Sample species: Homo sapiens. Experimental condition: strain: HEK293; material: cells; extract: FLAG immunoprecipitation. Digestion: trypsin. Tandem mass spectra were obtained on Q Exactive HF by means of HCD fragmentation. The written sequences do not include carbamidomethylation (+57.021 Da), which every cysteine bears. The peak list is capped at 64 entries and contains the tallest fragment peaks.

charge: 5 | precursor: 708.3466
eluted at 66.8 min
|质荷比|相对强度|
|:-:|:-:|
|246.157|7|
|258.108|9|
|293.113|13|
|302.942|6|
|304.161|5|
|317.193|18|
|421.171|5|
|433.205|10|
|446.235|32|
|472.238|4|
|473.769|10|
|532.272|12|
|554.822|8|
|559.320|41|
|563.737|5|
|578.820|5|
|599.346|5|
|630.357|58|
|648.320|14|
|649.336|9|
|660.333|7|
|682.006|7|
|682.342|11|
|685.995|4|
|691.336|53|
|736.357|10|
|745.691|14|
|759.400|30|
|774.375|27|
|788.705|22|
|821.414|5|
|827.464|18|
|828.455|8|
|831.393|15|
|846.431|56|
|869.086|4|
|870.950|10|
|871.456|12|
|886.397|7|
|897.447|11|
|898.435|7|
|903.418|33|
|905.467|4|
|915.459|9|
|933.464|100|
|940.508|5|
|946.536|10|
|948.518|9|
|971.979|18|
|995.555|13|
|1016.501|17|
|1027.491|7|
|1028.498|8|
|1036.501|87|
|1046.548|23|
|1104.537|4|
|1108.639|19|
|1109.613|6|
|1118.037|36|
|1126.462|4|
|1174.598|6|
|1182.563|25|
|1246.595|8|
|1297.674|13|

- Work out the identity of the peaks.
  y2 at 246.157, y3 at 317.193, y4 at 446.235, y5 at 559.320, y6 at 630.357, y7 at 759.400, y8 at 846.431, y9 at 933.464, y10 at 1046.548, y11 at 1174.598, b8 at 946.536, b8 2+ at 473.769, b14 2+ at 821.414, b15 2+ at 870.950, b17 2+ at 971.979, b17 3+ at 648.320, b18 2+ at 1036.501, b18 3+ at 691.336, b19 2+ at 1118.037, b19 3+ at 745.691, b20 2+ at 1182.563, b20 3+ at 788.705, b21 3+ at 831.393, b22 3+ at 869.086, y9-H2O at 915.459, b16-H2O 2+ at 905.467, b18-H2O 2+ at 1027.491, int EQ at 258.108, int EY at 293.113, int YEQ at 421.171, b15 2+ isotope at 871.456

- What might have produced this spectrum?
  #1 KKAKVDEFPLCGHMVSDEYEQLSSEALEAAR - 99%
Another precursor seems to contribute: DLSGVQKVPALLENQVEER [z=3] - y2 at 304.161, y3 at 433.205, b5 at 472.238, y4 at 532.272, y5 at 660.333, y6 at 774.375, b8 at 827.464, y7 at 903.418, b10 at 995.555, y8 at 1016.501, b11 at 1108.639, y11 at 1297.674